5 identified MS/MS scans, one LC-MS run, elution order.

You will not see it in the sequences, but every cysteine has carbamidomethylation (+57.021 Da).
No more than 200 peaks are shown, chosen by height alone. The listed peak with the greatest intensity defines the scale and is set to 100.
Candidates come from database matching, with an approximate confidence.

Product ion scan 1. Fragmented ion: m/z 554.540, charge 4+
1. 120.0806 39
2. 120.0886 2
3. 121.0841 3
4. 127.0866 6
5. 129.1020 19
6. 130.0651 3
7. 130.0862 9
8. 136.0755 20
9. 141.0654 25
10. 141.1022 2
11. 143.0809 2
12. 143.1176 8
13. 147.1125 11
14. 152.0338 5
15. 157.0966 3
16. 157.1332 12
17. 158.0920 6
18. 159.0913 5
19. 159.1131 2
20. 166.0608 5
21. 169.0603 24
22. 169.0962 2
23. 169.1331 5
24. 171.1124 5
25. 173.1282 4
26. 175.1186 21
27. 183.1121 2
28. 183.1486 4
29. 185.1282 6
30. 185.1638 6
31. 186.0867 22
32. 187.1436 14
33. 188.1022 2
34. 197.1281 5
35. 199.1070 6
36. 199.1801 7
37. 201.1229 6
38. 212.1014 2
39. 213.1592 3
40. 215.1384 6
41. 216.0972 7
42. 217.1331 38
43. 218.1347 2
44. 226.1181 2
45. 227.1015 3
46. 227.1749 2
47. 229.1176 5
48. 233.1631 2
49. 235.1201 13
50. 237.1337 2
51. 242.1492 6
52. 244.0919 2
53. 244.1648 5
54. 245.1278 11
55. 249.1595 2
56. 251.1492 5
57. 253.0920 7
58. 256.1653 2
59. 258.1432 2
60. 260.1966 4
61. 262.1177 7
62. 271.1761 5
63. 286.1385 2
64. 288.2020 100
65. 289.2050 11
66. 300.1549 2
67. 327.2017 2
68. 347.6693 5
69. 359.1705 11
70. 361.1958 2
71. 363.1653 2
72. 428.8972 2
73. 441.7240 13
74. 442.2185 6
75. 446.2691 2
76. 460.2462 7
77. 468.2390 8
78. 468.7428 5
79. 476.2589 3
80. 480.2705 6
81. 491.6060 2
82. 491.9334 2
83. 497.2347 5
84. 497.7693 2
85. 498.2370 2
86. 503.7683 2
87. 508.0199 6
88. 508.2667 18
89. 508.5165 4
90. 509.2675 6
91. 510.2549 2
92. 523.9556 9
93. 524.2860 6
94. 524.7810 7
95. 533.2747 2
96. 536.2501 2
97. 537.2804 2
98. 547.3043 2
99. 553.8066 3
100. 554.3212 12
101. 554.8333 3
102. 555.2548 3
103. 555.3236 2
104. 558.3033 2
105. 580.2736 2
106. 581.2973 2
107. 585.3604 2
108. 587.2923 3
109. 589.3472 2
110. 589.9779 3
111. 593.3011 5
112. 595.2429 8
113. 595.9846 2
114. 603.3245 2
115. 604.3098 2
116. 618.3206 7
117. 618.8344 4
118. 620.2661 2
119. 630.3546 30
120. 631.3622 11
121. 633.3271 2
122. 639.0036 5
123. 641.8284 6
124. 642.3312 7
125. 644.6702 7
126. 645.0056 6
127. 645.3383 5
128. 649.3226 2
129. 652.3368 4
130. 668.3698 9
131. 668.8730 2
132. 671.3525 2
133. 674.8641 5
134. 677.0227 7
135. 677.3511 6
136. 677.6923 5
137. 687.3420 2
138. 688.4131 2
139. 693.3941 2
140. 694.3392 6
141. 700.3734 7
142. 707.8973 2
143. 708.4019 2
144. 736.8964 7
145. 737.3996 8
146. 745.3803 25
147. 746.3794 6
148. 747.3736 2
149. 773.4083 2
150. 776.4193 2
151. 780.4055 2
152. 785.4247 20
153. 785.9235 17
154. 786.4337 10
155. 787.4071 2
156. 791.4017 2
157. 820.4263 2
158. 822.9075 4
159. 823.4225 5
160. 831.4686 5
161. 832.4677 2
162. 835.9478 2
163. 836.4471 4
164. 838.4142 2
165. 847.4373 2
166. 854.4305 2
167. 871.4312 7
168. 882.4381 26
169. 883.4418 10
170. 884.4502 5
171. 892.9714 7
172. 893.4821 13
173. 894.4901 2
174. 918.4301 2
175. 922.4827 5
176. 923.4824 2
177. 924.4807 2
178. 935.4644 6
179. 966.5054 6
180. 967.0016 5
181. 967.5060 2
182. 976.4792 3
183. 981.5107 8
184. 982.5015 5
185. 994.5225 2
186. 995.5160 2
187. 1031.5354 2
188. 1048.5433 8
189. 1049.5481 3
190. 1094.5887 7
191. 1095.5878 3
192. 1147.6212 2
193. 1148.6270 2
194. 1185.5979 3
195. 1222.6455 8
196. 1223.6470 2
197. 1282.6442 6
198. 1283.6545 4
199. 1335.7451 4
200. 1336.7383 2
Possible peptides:
  ANPFNTPHLQLVHDGLGDLR with an M+1 precursor: 0.90
Bonds covered: 16 of 19
Precursor neutral mass: 2214.131 Da (M+1 peak)
Assigned peaks: 288.2020 = y2, 120.0806 = F immonium, 217.1331 = internal PF-CO, 630.3546 = y6, 882.4381 = y8, 745.3803 = y7, 169.0603 = b2-NH3, 186.0867 = b2, 175.1186 = y1, 785.4247 = y14++, 508.2667 = y18++++ isotope, 785.9235 = y14++ isotope, 441.7240 = y8++, 235.1201 = internal PH, 359.1705 = internal NPF, 631.3622 = y6 isotope, 289.2050 = y2 isotope, 245.1278 = internal PF, 883.4418 = y8 isotope, 523.9556 = y14+++, 668.3698 = y12++, 1222.6455 = y11, 737.3996 = y13++ isotope, 981.5107 = y9, 143.1176 = internal GL-CO, 736.8964 = y13++, 253.0920 = internal HD, 216.0972 = internal NT, 262.1177 = internal FN, 677.0227 = y18+++, 892.9714 = y16++, 460.2462 = y4, 644.6702 = y17+++, 1094.5887 = y10, 242.1492 = internal LQ, 201.1229 = internal DL-CO, 645.0056 = y17+++ isotope, 158.0920 = a2, 677.3511 = y18+++ isotope, 966.5054 = y17++, 746.3794 = y7 isotope, 199.1070 = internal TP, 524.2860 = y14+++ isotope, 508.0199 = y18++++, 185.1638 = internal LV-CO, 251.1492 = internal HL, 171.1124 = internal GL, 645.3383 = y17+++ 2nd isotope, 884.4502 = y8 2nd isotope, 271.1761 = y2-NH3, 967.0016 = y17++ isotope, 229.1176 = internal DL, 836.4471 = y15++ isotope, 1335.7451 = y12, 508.5165 = y18++++ 2nd isotope, 213.1592 = internal LV, 476.2589 = internal PHLQ, 1095.5878 = y10 isotope, 121.0841 = F immonium isotope, 967.5060 = y17++ 2nd isotope, 668.8730 = y12++ isotope, 776.4193 = y14-H2O++, 835.9478 = y15++, 218.1347 = internal PF-CO isotope, 589.3472 = internal PHLQL, 237.1337 = internal VH, 1223.6470 = y11 isotope, 286.1385 = internal DGL, 212.1014 = internal NP, 1336.7383 = y12 isotope, 188.1022 = internal NT-CO, 491.6060 = y13+++, 363.1653 = internal FNT, 688.4131 = internal PHLQLV

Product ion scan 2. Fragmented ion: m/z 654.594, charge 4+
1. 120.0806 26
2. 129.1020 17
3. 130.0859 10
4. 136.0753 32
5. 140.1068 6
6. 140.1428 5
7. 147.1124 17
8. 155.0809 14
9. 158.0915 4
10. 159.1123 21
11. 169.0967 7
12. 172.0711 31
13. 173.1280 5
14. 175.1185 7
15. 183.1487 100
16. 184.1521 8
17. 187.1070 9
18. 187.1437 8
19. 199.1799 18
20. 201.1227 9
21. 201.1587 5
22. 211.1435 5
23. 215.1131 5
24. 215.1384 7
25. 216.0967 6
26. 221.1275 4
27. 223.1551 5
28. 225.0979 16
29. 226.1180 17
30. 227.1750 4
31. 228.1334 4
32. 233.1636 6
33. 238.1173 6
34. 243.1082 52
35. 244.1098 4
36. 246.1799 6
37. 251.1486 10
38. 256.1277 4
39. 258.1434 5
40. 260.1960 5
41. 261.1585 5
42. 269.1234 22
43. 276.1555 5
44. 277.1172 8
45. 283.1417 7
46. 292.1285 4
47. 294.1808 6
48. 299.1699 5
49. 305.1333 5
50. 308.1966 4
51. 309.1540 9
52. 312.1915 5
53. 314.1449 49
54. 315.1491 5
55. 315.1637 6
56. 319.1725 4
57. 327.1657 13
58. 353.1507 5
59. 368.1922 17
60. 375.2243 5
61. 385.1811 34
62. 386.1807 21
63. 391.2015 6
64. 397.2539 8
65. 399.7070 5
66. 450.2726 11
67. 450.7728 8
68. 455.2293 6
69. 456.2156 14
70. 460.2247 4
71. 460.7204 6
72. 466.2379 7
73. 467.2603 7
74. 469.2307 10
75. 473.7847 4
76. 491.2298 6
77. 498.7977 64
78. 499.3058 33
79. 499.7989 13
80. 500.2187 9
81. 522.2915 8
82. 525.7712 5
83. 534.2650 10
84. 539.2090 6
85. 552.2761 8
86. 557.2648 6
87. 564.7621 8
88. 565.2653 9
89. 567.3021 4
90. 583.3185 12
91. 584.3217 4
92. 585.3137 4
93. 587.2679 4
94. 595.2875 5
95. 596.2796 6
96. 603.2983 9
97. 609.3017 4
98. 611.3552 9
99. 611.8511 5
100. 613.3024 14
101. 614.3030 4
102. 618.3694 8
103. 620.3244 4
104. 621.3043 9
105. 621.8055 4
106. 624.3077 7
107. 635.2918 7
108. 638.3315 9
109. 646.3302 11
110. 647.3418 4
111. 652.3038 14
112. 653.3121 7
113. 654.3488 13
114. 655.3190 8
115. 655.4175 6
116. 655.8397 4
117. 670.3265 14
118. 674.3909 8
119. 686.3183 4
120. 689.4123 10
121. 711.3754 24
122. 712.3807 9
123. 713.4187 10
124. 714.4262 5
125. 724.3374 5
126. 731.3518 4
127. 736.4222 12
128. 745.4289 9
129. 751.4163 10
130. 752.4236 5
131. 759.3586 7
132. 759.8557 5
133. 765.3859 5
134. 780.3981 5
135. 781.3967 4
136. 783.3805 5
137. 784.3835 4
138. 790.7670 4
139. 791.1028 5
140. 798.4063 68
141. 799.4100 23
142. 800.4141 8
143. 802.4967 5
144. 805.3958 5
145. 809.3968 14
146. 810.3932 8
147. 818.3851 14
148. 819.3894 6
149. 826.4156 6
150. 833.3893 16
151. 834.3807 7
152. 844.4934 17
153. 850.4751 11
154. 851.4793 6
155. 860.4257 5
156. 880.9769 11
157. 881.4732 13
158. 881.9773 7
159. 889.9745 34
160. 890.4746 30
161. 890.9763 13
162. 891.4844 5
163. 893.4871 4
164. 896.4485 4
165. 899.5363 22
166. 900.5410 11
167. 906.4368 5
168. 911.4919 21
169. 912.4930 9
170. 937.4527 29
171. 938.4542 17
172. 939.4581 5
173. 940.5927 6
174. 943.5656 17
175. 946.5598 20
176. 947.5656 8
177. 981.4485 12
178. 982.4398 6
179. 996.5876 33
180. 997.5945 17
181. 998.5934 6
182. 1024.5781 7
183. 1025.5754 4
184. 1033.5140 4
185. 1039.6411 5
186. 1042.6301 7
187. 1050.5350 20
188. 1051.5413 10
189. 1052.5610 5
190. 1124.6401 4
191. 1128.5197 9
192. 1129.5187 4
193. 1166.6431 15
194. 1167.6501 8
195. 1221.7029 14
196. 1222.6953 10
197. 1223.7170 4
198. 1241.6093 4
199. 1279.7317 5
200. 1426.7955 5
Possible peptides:
  (+43.01)-GAAAAATGQPGTAPAGTPGAPPLAGMAIVK: 0.90
Bonds covered: 13 of 29
Precursor neutral mass: 2614.347 Da
Assigned peaks: 498.7977 = y10++, 243.1082 = b3, 314.1449 = b4, 385.1811 = b5, 996.5876 = y10, 172.0711 = b2, 899.5363 = y9, 129.1020 = y1-H2O, 226.1180 = internal PAG, 997.5945 = y10 isotope, 147.1124 = y1, 225.0979 = b3-H2O, 456.2156 = b6, 1221.7029 = y13, 327.1657 = internal PGTA, 450.2726 = y9++, 900.5410 = y9 isotope, 130.0859 = y1-NH3, 611.3552 = y13++, 618.3694 = y6, 450.7728 = y9++ isotope, 283.1417 = internal GQP, 998.5934 = y10 2nd isotope, 315.1637 = internal AAAT, 557.2648 = b7, 596.2796 = b8-H2O, 246.1799 = y2, 238.1173 = internal PGT-H2O, 315.1491 = b4 isotope, 724.3374 = b9-H2O, 611.8511 = y13++ isotope, 215.1131 = a3, 256.1277 = internal PGT, 244.1098 = b3 isotope, 308.1966 = internal PPL, 1124.6401 = y12

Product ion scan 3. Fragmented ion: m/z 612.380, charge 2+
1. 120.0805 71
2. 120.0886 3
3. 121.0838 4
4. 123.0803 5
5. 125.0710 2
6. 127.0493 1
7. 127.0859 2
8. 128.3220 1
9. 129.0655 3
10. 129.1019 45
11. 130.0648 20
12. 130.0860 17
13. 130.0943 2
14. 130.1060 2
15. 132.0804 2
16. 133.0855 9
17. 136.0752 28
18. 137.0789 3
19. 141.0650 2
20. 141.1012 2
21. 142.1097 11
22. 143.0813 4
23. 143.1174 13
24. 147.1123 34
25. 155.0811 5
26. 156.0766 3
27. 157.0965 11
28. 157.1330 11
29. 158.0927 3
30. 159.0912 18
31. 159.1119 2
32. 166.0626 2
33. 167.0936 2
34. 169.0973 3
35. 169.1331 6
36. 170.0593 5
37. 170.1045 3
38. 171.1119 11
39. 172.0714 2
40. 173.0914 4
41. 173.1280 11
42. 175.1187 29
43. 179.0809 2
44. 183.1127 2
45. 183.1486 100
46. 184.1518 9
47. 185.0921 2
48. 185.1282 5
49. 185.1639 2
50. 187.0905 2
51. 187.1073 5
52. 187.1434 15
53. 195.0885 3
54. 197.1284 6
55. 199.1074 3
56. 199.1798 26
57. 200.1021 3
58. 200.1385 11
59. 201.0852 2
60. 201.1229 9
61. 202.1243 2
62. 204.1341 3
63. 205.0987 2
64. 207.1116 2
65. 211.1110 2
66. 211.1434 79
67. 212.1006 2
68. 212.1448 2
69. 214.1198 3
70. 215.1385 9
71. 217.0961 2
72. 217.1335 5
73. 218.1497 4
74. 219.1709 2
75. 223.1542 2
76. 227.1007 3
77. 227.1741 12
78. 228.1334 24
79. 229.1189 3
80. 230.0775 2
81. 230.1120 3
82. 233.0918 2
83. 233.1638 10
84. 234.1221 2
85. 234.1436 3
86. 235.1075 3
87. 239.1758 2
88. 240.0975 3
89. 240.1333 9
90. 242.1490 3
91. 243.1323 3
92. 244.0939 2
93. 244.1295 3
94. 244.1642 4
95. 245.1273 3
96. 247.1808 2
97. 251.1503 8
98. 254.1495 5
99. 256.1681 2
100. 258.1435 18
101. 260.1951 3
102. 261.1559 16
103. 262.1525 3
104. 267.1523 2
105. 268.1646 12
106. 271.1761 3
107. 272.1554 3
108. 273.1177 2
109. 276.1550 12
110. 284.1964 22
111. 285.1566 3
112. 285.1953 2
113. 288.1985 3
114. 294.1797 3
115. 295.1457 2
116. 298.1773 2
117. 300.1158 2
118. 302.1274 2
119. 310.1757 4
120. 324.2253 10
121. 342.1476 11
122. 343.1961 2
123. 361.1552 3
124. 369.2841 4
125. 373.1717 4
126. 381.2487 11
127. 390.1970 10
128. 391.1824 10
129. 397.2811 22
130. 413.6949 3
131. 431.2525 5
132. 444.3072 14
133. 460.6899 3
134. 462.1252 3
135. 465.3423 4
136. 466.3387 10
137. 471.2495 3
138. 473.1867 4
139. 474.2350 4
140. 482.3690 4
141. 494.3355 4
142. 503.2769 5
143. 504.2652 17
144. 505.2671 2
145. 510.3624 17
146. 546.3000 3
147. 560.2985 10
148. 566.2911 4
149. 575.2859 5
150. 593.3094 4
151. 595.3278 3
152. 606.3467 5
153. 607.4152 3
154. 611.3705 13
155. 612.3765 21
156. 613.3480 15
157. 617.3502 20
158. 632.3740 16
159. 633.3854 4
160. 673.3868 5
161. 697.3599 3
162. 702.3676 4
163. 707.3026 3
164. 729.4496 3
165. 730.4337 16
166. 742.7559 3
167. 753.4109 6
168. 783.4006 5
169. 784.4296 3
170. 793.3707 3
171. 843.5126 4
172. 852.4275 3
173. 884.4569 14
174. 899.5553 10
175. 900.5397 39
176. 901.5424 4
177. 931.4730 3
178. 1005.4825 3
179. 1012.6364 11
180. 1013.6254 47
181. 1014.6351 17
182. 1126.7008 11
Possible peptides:
  PLLGLILLN(+0.98)EK: 0.99
Bonds covered: 10 of 10
Precursor neutral mass: 1222.745 Da
Assigned peaks: 183.1486 = a2, 211.1434 = b2, 1013.6254 = y9, 129.1019 = y1-H2O, 900.5397 = y8, 147.1123 = y1, 397.2811 = internal LLGL, 284.1964 = internal LLG, 617.3502 = y5, 258.1435 = y2-H2O, 130.0860 = y1-NH3, 504.2652 = y4, 1014.6351 = y9 isotope, 730.4337 = y6, 276.1550 = y2, 1126.7008 = y10, 381.2487 = b4, 324.2253 = b3, 391.1824 = y3, 466.3387 = a5, 184.1518 = a2 isotope, 373.1717 = y3-H2O, 901.5424 = y8 isotope, 494.3355 = b5, 843.5126 = y7, 607.4152 = b6, 505.2671 = y4 isotope, 212.1448 = b2 isotope

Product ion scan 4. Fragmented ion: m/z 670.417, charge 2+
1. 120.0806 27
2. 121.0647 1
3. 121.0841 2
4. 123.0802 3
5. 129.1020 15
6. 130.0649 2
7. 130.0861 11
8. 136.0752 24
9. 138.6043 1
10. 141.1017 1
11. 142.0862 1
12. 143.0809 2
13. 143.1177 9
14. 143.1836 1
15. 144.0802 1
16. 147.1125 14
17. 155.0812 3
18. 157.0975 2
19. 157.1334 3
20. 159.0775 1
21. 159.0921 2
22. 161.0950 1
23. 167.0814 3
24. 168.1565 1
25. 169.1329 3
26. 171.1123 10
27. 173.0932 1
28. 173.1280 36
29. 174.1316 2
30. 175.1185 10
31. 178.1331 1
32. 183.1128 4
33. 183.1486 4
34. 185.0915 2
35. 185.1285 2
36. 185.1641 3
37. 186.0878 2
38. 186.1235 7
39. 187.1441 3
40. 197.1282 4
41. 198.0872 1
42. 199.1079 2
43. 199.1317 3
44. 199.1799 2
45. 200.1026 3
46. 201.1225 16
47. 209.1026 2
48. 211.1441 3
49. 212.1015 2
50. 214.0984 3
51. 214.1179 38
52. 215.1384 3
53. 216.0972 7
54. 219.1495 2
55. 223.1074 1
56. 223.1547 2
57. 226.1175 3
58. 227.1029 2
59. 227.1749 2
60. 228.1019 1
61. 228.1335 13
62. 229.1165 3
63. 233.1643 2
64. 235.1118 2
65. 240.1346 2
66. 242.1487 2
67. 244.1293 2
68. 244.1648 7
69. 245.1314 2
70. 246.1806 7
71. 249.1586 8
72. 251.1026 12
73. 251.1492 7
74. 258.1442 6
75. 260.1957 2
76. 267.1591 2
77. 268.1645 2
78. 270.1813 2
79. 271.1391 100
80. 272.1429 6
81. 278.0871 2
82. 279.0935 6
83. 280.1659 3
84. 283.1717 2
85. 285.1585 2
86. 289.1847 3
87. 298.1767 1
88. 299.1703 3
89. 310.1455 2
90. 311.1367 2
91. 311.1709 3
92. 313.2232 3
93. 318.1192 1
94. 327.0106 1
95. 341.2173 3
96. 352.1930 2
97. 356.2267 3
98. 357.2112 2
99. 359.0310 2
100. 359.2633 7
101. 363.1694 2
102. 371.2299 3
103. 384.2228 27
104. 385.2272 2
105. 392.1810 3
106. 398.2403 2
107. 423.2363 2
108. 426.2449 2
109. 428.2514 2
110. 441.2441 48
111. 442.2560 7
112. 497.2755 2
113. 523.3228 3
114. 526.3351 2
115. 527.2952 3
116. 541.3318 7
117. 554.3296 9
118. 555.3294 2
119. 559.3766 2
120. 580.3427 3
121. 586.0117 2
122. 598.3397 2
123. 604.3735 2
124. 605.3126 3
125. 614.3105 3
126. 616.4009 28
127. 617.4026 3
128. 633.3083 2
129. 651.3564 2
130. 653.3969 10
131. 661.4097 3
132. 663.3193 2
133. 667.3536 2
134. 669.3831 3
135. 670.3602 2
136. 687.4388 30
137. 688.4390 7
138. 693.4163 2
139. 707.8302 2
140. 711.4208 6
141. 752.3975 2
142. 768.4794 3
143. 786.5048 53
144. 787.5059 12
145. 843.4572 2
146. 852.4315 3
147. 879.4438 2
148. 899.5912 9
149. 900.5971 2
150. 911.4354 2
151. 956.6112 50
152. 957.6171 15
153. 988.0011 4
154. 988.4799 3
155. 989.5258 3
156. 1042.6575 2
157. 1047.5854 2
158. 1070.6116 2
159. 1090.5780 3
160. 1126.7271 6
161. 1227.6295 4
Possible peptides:
  (+43.01)-GLGLGIVAGSLLVK: 0.99
Bonds covered: 11 of 13
Precursor neutral mass: 1338.819 Da
Assigned peaks: 271.1391 = b3, 786.5048 = y8, 956.6112 = y10, 441.2441 = b5, 214.1179 = b2, 173.1280 = internal SL-CO, 687.4388 = y7, 616.4009 = y6, 384.2228 = b4, 201.1225 = internal SL, 129.1020 = y1-H2O, 957.6171 = y10 isotope, 147.1125 = y1, 228.1335 = internal GLG, 787.5059 = y8 isotope, 130.0861 = y1-NH3, 653.3969 = b7, 171.1123 = internal LG, 143.1177 = internal LG-CO, 554.3296 = b6, 899.5912 = y9, 216.0972 = internal AGS, 246.1806 = y2, 688.4390 = y7 isotope, 186.1235 = a2, 359.2633 = y3, 272.1429 = b3 isotope, 258.1442 = internal GSL, 183.1128 = internal SL-H2O, 617.4026 = y6 isotope, 341.2173 = internal LGLG, 356.2267 = a4, 371.2299 = internal GSLL, 661.4097 = precursor-H2O++, 555.3294 = b6 isotope, 559.3766 = y5, 199.1799 = internal LL-CO, 900.5971 = y9 isotope, 526.3351 = a6, 385.2272 = b4 isotope, 423.2363 = b5-H2O, 270.1813 = internal GIV, 240.1346 = internal GSL-H2O, 174.1316 = internal SL-CO isotope, 227.1749 = internal LL, 198.0872 = internal AGS-H2O

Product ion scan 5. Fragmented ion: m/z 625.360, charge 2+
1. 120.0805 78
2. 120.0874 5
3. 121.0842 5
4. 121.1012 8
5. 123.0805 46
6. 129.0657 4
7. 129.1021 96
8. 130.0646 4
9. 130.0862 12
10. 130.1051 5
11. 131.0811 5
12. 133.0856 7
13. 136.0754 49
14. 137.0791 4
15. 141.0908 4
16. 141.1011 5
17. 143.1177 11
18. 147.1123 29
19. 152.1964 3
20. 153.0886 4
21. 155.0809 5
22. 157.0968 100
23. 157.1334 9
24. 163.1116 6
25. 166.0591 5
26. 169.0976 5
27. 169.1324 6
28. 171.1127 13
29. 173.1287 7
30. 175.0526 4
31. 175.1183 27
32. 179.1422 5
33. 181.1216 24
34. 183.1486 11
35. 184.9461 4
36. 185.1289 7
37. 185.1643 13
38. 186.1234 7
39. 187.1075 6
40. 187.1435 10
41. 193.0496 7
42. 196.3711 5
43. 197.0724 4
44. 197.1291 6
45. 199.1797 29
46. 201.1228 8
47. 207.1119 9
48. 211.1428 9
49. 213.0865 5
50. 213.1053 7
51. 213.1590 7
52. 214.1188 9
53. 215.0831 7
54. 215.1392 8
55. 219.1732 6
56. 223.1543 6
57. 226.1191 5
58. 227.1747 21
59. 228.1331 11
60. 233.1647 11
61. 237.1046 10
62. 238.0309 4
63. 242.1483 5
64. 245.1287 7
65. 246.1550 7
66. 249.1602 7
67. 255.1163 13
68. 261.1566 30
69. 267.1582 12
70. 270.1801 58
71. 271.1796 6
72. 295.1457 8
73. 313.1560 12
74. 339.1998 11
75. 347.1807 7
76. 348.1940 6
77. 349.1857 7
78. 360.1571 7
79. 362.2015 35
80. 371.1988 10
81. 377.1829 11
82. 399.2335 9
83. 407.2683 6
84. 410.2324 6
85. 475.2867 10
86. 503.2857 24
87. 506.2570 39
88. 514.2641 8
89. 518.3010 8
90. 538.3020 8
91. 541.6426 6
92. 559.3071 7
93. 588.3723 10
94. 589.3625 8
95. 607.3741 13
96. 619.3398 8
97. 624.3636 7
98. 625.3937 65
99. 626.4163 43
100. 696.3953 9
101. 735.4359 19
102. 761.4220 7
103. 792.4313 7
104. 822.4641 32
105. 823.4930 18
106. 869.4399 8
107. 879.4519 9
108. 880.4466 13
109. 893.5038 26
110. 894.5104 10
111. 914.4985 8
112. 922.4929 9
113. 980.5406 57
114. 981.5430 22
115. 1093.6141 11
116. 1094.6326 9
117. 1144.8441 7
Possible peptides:
  (+43.01)-LLSASFLLTGGK: 0.99
Bonds covered: 10 of 11
Precursor neutral mass: 1248.705 Da
Assigned peaks: 157.0968 = b1, 129.1021 = a1, 120.0805 = F immonium, 270.1801 = b2, 980.5406 = y10, 362.2015 = y4, 822.4641 = y8, 261.1566 = y3, 147.1123 = y1, 199.1797 = internal LL-CO, 893.5038 = y9, 981.5430 = y10 isotope, 227.1747 = internal LL, 735.4359 = y7, 130.0862 = y1-NH3, 339.1998 = b3-H2O, 1093.6141 = y11, 187.1435 = internal LT-CO, 475.2867 = y5, 588.3723 = y6, 894.5104 = y9 isotope, 538.3020 = y11-H2O++, 215.1392 = internal LT, 201.1228 = internal LS, 186.1234 = y2-H2O, 173.1287 = internal LS-CO, 187.1075 = y2-NH3, 410.2324 = b4-H2O, 197.1291 = internal LT-H2O, 130.1051 = a1 isotope, 121.0842 = F immonium isotope

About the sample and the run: The sample comes from Homo sapiens. Experimental condition: run type: fraction series; strain: HEK293; material: cells; dose: 1 mg peptide; fraction: 04. The peptides result from digestion with trypsin. Peptide fragmentation: HCD.